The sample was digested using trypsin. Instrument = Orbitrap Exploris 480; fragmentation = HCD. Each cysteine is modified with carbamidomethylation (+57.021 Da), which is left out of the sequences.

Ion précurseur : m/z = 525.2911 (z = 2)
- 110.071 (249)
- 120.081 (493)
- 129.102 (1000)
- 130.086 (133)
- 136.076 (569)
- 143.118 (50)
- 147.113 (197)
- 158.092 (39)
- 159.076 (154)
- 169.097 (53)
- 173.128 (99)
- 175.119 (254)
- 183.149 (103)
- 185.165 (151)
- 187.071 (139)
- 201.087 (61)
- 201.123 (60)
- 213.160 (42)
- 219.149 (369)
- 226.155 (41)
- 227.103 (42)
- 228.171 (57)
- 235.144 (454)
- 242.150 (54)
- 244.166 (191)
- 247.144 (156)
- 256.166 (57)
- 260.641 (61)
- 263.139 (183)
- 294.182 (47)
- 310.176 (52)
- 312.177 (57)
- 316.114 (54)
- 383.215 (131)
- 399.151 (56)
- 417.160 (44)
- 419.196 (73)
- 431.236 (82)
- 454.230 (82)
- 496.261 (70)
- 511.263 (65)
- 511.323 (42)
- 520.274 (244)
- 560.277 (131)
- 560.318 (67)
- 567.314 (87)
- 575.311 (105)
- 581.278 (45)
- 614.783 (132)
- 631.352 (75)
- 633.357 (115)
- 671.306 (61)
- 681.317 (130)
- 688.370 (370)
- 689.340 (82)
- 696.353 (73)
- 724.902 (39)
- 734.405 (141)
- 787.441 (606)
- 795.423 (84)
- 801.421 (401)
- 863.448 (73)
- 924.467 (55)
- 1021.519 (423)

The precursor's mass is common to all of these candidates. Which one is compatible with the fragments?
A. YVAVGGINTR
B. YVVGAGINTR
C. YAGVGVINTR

B fits best.

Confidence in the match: confident
Peak assignments:
ion	m/z
immonium Y	136.08
y1-NH3	158.09
y1	175.12
a2	235.14
internal AGI	242.15
internal VVG	256.17
b2	263.14
y5	560.32
y6	631.35
y7	688.37
y8	787.44